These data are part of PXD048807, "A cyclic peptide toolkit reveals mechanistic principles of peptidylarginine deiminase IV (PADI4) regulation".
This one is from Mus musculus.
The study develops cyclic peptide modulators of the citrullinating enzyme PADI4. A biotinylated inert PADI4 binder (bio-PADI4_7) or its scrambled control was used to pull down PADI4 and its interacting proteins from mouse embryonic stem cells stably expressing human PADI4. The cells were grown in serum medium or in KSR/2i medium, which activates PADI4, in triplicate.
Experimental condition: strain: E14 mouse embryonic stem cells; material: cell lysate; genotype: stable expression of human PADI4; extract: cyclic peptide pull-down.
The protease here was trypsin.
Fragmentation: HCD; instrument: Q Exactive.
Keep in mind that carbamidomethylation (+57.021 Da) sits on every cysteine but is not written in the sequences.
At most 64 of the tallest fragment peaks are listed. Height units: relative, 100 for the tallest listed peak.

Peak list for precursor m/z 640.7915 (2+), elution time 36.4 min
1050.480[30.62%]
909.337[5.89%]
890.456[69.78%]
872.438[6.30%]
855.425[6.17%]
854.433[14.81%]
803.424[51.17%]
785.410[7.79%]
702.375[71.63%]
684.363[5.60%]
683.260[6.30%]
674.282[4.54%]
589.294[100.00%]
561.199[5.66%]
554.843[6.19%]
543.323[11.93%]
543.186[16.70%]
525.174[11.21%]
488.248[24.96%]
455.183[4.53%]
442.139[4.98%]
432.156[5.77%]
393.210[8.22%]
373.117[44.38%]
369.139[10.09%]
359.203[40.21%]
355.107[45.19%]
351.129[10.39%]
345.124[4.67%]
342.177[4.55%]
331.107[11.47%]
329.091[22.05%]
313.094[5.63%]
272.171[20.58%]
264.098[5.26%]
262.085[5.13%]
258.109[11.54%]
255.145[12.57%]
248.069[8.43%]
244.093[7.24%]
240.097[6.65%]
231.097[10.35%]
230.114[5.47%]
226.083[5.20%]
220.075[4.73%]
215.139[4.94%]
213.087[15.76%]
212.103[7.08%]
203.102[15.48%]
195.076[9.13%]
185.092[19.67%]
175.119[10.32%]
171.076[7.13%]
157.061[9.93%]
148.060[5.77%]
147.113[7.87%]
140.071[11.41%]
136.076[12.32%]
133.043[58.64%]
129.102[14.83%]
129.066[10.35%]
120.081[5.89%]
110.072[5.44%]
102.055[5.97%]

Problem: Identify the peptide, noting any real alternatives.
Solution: ETCSTLTESPR
Confidence in the match: firm, 99%
Competing matches: none in contention

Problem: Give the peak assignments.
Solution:
589.29 y5
702.38 y6
890.46 y8
133.04 Imm-C(cam)
803.42 y7
373.12 b3-H2O
359.20 y3
1050.48 y9
488.25 y4
272.17 y2
185.09 internal SP
213.09 b2-H2O
203.10 a2
255.15 y2-NH3
231.10 b2
175.12 y1
248.07 internal CS
393.21 y7-H2O++
785.41 y7-H2O
872.44 y8-H2O
102.06 a1
561.20 b5-H2O
684.36 y6-H2O
262.09 internal TC
215.14 internal TL
220.08 internal CS-CO
342.18 y3-NH3
674.28 b6-H2O

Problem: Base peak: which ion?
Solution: The peak at m/z 589.294 is y5: the last 5 residues (TESPR), charge 1+.

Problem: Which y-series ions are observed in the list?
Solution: y1, y2, y3, y4, y5, y6, y7, y8 and y9.

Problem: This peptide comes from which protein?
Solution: Enhancer of mRNA-decapping protein 4 (Edc4, Q3UJB9), residues 841 to 851.

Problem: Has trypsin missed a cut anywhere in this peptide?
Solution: Count: 0.